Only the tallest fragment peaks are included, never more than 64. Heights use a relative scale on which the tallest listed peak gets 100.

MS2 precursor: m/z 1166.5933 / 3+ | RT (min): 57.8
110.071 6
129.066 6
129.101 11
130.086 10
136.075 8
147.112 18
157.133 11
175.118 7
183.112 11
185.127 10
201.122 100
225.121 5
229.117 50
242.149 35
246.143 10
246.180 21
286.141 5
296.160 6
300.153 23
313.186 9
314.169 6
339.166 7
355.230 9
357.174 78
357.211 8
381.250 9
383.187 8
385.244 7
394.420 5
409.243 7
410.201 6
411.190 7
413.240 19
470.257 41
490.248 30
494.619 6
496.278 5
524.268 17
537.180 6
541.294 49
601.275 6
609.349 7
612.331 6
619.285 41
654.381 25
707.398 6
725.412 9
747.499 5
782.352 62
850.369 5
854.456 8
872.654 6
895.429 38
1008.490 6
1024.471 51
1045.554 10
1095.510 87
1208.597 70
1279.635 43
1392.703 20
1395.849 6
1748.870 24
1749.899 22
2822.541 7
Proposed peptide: GEQERRSSGPRPPSARDLQLALAELYEDEVK isolated at M+1 (very likely, 90%)
Mods: none
Chemical formula: C148H242N46O52
Monoisotopic mass: 3495.7706 Da
Share of listed intensity explained: 72%
From protein: UBX domain-containing protein 2B (UBXN2B, Q14CS0)
Species: Homo sapiens
Measured neutral mass: 3496.758 Da (M+1 peak)
Order not fixed by the main ion series: G1-R16, D17-Q19, D28-E29
Identified fragments:
y1 +K 147.112
y2 +V 246.180
y4 +DE 490.248
y5 +E 619.285
y6 +Y 782.352
y7 +L 895.429
y8 +E 1024.471
y9 +A 1095.510
y10 +L 1208.597
y11 +A 1279.635
y12 +L 1392.703
b16 1748.870
y1-H2O 129.101
y1-NH3 130.086
y3-H2O 357.211
y5-H2O 601.275
internal LA-CO 157.133
internal LA 185.127
internal DL-CO 201.122
internal DL 229.117
internal LQ 242.149
internal LAE-H2O 296.160
internal QLA 313.186
internal LAE 314.169
internal LQL 355.230
internal DLQ 357.174
internal DLQL 470.257
internal YEDE 537.180
immonium Y 136.075

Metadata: The sample was obtained from Homo sapiens. Frag. method: HCD.